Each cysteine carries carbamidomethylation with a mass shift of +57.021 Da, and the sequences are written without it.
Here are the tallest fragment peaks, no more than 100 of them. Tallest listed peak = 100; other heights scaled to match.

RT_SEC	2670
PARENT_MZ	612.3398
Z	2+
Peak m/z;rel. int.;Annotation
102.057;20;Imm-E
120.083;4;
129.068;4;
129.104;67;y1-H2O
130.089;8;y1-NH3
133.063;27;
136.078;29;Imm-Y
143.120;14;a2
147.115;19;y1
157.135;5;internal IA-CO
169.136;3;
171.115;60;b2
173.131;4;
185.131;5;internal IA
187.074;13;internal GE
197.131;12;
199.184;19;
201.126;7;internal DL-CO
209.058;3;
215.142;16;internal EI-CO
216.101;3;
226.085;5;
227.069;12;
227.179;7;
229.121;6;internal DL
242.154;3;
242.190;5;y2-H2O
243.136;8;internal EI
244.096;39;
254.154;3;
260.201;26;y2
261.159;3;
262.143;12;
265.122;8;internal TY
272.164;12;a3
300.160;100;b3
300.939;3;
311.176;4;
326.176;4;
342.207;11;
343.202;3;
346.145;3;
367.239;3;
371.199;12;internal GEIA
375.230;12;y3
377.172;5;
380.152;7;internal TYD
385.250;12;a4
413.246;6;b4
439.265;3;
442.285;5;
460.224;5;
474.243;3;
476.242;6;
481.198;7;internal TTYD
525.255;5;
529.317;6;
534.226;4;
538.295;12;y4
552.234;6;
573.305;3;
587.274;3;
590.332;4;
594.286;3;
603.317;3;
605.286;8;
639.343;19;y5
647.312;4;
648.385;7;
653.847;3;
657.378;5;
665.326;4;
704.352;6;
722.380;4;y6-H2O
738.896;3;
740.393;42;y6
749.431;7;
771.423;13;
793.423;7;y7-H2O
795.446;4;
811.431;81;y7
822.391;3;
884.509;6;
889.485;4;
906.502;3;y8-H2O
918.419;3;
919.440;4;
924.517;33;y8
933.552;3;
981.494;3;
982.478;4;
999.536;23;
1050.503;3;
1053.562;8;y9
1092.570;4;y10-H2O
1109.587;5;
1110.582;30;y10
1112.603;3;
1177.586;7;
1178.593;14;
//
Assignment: LGEIATTYDLK, probability 99%
Modifications: none
Monoisotopic mass: 1222.6445 Da
Precursor mass error: +16.8 ppm
Intensity explained: 64%
Cleavages seen: 10 of 10
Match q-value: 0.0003
Taxon: Brochothrix thermosphacta
Neutral mass: 1222.665 Da
Probably co-isolated: DQIGIKPVNYVEVDDK, charge 3, m/z 611.33; its peaks: b2 244.096, y2 262.143, y3 377.172, y4 476.242, y5 605.286, y6 704.352, y10 1177.586

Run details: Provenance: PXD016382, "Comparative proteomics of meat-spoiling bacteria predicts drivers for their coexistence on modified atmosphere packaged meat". Conditions of this sample: material: bacterial cells; medium: meat simulation medium; time: exponential growth phase. Proteolytic enzyme: trypsin. Acquisition details: instrument Q Exactive HF-X, fragmentation HCD.